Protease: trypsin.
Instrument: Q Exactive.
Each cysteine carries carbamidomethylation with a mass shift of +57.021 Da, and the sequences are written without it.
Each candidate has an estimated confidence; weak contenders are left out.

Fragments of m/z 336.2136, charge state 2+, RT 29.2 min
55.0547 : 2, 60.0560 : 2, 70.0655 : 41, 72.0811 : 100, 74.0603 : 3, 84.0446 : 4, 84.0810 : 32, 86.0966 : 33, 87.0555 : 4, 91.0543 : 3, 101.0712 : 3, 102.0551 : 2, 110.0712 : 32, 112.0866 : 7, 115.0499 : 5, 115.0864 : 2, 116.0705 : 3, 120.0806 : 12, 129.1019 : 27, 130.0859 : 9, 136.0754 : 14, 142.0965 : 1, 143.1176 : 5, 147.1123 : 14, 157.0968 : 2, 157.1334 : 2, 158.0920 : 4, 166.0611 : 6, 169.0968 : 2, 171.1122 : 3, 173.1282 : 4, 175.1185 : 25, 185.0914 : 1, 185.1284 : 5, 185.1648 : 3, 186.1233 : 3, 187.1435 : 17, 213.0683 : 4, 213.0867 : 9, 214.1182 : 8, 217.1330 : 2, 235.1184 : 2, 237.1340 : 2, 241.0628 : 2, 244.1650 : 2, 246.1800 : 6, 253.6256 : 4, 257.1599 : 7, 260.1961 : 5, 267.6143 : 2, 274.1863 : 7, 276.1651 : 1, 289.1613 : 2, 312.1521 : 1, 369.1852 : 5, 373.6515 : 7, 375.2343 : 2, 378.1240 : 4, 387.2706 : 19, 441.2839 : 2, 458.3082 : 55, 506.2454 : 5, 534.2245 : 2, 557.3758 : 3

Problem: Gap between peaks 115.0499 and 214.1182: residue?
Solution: The peaks are 99.0683 apart, matching valine (V) with residue mass 99.0684.

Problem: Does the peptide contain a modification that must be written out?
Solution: No.

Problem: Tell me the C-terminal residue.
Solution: R, arginine.

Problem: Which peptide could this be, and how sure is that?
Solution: GGVALVR (confidence 98%)

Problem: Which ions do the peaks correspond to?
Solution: [(175.12, "y(1)"), (274.19, "y(2)"), (387.27, "y(3)"), (458.31, "y(4)"), (557.38, "y(5)"), (115.05, "b(2)"), (214.12, "b(3)"), (158.09, "y(1)-NH3"), (257.16, "y(2)-NH3"), (441.28, "y(4)-NH3"), (87.06, "a(2)"), (186.12, "a(3)"), (129.10, "int. GV-CO"), (143.12, "int. VA-CO"), (157.10, "int. GV"), (157.13, "int. AL-CO"), (171.11, "int. VA"), (185.13, "int. AL"), (72.08, "immonium V"), (86.10, "immonium L/I"), (112.09, "immonium R-NH3")]

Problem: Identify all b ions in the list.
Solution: b2 and b3.

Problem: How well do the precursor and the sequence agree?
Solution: By calculation the m/z is 336.2136, which means an error of +0.1 ppm.

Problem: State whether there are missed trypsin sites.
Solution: No missed sites.